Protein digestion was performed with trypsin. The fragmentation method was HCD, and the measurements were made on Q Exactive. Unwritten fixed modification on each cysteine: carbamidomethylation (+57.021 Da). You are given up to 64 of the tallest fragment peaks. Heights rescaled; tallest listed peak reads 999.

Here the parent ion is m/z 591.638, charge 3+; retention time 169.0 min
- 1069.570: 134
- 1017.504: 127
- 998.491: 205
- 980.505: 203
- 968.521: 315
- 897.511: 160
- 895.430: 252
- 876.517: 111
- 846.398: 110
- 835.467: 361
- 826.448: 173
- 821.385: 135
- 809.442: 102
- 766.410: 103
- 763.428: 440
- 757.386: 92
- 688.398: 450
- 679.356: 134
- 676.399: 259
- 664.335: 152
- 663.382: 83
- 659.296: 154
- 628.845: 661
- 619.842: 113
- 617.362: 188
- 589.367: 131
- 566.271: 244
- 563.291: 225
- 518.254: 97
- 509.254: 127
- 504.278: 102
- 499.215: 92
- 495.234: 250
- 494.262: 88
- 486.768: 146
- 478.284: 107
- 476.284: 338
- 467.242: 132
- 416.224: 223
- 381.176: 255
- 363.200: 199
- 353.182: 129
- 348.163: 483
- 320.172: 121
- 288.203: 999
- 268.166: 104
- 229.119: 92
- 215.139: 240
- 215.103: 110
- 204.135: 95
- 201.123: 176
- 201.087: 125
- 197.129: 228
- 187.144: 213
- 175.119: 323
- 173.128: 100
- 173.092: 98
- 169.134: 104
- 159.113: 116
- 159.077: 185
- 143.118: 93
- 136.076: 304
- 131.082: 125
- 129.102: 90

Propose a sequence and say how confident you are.
1) SAAEGTPPGELSSLLTSR	near certain

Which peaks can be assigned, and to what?
628.845 is y12^2+, 763.428 is y7, 476.284 is y4, 175.119 is y1, 676.399 is y6, 381.176 is int. PPGE, 363.200 is y3, 159.077 is b2, 589.367 is y5, 353.182 is int. GTPP, 131.082 is a2, 619.842 is y12-H2O^2+, 876.517 is y8, 499.215 is b6-H2O, 494.262 is int. PPGEL

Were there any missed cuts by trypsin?
There are none.

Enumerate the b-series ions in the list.
b2.

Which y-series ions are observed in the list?
y1, y3, y4, y5, y6, y7, y8 and y12.

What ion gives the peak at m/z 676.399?
The peak at m/z 676.399 belongs to y6, i.e. the last 6 residues (SLLTSR), charge 1+.